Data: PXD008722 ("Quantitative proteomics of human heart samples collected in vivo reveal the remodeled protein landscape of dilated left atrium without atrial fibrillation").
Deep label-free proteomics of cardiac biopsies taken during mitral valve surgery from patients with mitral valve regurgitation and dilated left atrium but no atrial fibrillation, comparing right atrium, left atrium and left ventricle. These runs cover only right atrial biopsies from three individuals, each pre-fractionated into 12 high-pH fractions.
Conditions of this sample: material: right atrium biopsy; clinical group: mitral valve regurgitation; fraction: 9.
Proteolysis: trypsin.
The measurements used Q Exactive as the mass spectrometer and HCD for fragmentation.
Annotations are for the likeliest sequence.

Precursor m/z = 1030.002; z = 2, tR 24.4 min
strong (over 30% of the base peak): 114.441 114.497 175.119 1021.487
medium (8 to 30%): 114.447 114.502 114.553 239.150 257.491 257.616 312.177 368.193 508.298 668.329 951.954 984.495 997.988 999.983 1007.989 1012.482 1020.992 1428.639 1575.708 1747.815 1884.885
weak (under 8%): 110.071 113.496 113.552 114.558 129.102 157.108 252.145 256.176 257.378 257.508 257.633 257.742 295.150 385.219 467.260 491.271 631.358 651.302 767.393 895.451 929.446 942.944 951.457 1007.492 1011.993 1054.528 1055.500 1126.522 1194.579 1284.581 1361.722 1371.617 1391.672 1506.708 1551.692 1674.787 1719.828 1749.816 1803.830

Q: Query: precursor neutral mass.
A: M = (m/z − 1.00728) × 2 = 2057.989 Da.

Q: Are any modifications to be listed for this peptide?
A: Yes. Reportable: carbamidomethylation on C11 and carbamidomethylation on C14.

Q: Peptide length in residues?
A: Peptide length = 18 residues.

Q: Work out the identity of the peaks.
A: y1 = 175.119, y2 = 312.177, y4 = 508.298, y5 = 668.329, y6 = 767.393, y7 = 895.451, y8 = 1055.500, y9 = 1126.522, y11 = 1284.581, y12 = 1371.617, y13 = 1428.639, y14 = 1575.708, y15 = 1674.787, y16 = 1803.830, b2 = 256.176, b3 = 385.219, b5 = 631.358, b13 = 1391.672, b14 = 1551.692, b16 = 1747.815, b17 = 1884.885, b17²⁺ = 942.944, y1-H2O = 157.108, y2-NH3 = 295.150, y4-NH3 = 491.271, y5-NH3 = 651.302, b2-NH3 = 239.150, b3-NH3 = 368.193, b4-NH3 = 467.260, a16 = 1719.828, precursor-H2O²⁺ = 1020.992, precursor-NH3²⁺ = 1021.487, imm H = 110.071

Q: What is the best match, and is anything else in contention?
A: VREVFGSGTAC(+57.02)QVC(+57.02)PVHR - 0.99